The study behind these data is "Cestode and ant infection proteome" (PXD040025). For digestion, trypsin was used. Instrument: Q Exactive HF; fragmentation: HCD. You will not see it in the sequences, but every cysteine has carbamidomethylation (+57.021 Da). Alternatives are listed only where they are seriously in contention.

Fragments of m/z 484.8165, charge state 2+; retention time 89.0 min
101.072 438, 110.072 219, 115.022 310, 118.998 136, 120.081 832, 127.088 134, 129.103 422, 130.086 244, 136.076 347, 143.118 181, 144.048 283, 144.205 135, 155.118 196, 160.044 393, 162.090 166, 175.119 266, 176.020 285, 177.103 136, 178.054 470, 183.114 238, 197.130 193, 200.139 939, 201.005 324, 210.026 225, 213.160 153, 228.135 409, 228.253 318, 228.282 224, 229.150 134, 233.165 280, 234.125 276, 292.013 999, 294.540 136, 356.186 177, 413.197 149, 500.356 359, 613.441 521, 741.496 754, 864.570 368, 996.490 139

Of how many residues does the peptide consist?
8 residues.

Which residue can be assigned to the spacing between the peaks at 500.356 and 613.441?
Observed difference: 113.085. Matching residue: leucine or isoleucine (L/I). Residue mass: 113.084.

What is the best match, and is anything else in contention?
* NLQILVLR: 0.95

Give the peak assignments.
y1+ (175.12), y4+ (500.36), y5+ (613.44), y6+ (741.50), b2+ (228.14), a2+ (200.14), Q immonium (101.07)